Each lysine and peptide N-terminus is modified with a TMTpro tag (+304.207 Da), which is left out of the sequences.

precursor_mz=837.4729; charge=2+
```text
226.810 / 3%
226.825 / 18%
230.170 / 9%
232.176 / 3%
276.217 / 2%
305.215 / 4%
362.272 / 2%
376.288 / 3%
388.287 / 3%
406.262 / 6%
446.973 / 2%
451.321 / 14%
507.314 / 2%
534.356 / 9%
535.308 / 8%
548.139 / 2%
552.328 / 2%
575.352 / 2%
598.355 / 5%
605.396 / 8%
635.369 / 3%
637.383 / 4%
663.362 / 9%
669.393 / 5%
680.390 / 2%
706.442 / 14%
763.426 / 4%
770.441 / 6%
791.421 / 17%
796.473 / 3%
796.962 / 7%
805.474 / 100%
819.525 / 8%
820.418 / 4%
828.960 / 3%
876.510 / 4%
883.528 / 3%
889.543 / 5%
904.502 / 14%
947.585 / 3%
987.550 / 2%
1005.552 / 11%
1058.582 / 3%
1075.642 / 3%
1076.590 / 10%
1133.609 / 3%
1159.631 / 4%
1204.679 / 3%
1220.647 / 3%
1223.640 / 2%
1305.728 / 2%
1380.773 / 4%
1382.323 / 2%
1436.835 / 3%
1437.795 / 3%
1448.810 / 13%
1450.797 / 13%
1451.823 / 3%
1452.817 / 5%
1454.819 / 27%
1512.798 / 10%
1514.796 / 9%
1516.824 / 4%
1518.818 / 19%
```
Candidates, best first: {"TEQQLTAM[+15.9949]K": "very strong, 99%"}
PTMs: oxidation on M8
Elemental formula: C59[13C]14H126N14[15N]4O23S
Calculated mass: 1672.9315 Da
Intensity explained: 59%
Bond coverage: 8 of 8
Fragment annotation: 805.474 precursor-CH4SO++; 791.421 b4; 706.442 y4-CH4SO; 451.321 y1; 904.502 b5; 1005.552 b6; 1076.590 b7; 663.362 b3; 534.356 y2-CH4SO; 605.396 y3-CH4SO; 535.308 b2; 819.525 y5-CH4SO; 406.262 b1; 770.441 y4; 669.393 y3; 598.355 y2; 1159.631 b8-CH4SO; 305.215 whole tag; 763.426 a4; 876.510 a5; 1058.582 b7-H2O; 828.960 precursor-NH3++; 883.528 y5; 1075.642 y7-CH4SO; 1204.679 y8-CH4SO; 947.585 y6-CH4SO; 635.369 a3; 507.314 a2; 987.550 b6-H2O

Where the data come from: The protease here was trypsin. Spectra were acquired on Orbitrap Fusion Lumos.